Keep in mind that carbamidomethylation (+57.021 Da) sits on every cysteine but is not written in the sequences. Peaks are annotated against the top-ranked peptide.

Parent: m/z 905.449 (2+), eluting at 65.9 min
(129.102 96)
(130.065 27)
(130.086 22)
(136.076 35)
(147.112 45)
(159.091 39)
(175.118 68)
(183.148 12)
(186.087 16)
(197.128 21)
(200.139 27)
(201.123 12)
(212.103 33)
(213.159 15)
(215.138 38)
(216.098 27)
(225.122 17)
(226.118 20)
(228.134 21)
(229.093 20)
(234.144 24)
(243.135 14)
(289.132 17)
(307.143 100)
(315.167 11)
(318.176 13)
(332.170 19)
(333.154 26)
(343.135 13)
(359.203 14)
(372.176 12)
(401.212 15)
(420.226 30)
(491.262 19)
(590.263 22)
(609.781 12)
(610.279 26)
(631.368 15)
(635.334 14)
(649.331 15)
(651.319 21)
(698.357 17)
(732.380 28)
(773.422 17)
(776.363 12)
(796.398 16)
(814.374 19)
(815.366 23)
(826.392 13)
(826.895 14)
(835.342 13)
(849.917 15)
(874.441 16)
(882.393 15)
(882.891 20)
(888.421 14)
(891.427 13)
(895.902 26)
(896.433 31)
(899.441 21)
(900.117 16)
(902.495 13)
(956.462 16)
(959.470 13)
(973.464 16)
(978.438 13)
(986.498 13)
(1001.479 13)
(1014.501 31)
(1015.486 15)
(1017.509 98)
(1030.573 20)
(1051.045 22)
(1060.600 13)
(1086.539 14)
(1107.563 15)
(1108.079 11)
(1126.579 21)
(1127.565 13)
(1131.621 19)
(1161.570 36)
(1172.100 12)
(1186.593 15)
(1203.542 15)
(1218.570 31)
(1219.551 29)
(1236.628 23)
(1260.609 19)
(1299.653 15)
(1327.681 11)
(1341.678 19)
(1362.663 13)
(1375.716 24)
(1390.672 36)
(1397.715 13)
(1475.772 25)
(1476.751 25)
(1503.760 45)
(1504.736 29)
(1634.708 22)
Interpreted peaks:
mz,ion
147.112,y1 +K
307.143,y2 +C
420.226,y3 +I
491.262,y4 +A
649.331,y6 +GT
796.398,y7 +F
698.357,y12++
814.374,b6
1014.501,b8 +SL
1161.570,b9 +F
1218.570,b10 +G
1390.672,b12 +TA
1503.760,b13 +I
129.102,y1-H2O
130.086,y1-NH3
289.132,y2-H2O
1107.563,y10-H2O
651.319,b11-H2O++
986.498,a8
896.433,precursor-H2O++
159.091,immonium W
Proposed sequence: WLDRNESLFGTAICK
How sure: 0.99
PTMs: only the fixed ones | Calculated mass: 1808.8880 Da | Organism: Nasonia vitripennis

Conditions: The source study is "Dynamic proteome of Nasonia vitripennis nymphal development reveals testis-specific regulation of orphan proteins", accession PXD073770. Organism: Nasonia vitripennis. Proteolysis: trypsin. The mass spectrometer was Q Exactive HF.